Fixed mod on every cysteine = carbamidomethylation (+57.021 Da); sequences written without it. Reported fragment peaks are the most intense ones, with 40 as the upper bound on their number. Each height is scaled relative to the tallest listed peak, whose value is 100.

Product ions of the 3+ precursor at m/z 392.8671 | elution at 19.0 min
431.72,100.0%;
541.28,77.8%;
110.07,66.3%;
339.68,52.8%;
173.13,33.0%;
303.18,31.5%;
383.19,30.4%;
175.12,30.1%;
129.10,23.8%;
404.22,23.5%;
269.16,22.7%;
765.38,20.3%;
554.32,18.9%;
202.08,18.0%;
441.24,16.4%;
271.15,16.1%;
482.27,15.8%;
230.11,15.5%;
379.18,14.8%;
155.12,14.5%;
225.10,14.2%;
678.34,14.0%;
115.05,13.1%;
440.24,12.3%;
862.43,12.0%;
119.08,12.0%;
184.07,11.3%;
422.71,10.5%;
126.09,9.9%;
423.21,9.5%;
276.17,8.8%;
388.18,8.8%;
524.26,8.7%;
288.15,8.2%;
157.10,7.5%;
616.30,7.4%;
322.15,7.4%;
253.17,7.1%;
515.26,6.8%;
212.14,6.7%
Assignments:
- 175.12: y1 +R
- 276.17: y2 +T
- 404.22: y3 +Q
- 541.28: y4 +H
- 271.15: y4^2
- 678.34: y5 +H
- 339.68: y5^2
- 765.38: y6 +S
- 383.19: y6^2
- 862.43: y7 +P
- 431.72: y7^2
- 115.05: b2 +GG
- 202.08: b3 +S
- 524.26: y4-NH3
- 422.71: y7-H2O^2
- 423.21: y7-NH3^2
- 184.07: b3-H2O
- 225.10: int(SH)
- 230.11: int(QT)
- 322.15: int(PSH)
- 110.07: imm H
Peptide: GGSLPSHHQTR (99%)
Mods: none; Molecular formula: C48H77N19O16; Explained intensity: 67%; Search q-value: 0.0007; Protein: Basement membrane-specific heparan sulfate proteoglycan core protein (HSPG2, P98160); Neutral mass: 1175.579 Da; Stretches of unproven order: none

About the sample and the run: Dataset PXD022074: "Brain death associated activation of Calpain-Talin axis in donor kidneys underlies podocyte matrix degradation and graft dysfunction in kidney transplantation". Organism: Homo sapiens. Recorded for this sample: run type: fraction series; material: kidney cortex biopsy, pooled; fraction: gel slice 02. Proteolysis was carried out with trypsin. Mass spectrometer used: Q Exactive HF.